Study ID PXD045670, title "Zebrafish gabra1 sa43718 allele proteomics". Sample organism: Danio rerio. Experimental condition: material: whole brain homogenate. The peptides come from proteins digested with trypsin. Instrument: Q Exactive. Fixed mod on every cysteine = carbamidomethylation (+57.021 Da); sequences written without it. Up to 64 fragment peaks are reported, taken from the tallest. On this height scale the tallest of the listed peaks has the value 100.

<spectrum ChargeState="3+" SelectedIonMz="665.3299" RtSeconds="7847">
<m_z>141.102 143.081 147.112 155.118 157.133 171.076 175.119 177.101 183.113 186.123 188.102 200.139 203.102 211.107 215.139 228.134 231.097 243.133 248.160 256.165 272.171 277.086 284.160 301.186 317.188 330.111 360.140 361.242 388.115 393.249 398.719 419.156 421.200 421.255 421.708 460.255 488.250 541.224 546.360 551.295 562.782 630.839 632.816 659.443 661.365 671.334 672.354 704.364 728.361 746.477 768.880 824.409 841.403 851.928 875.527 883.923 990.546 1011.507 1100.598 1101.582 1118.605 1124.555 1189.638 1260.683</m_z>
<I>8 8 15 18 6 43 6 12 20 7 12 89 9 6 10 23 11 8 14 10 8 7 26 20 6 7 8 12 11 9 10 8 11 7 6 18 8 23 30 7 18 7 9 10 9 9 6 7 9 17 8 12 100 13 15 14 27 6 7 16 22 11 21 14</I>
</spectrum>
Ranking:
- NLTEEM[+15.9949]AAQDESIGKLTK 0.99
Modifications: oxidation on M6 | Calculated monoisotopic mass: 1992.9674 Da | Share of listed intensity explained: 50% | Backbone bonds with an ion: 14 of 17 | Measured neutral mass: 1992.968 Da | Residues the ladder does not order: N1-L2, T3-E4, G14-K15
Peak assignments: [(143.08, "internal AA"), (147.11, "y1"), (186.12, "internal GK"), (200.14, "a2"), (203.10, "internal TE-CO"), (211.11, "b2-NH3"), (215.14, "internal LT"), (228.13, "b2"), (231.10, "internal TE"), (248.16, "y2"), (277.09, "internal EM[+15.9949]"), (301.19, "a3"), (360.14, "internal TEE"), (361.24, "y3"), (419.16, "internal EM[+15.9949]AA"), (546.36, "y5"), (551.30, "y10-NH3 2+"), (630.84, "y12 2+"), (659.44, "y6"), (704.36, "y13 2+"), (746.48, "y7"), (768.88, "y14 2+"), (851.93, "y16-CH4SO 2+"), (875.53, "y8"), (883.92, "y16 2+"), (990.55, "y9"), (1100.60, "y10-H2O"), (1101.58, "y10-NH3"), (1118.61, "y10"), (1189.64, "y11"), (1260.68, "y12")]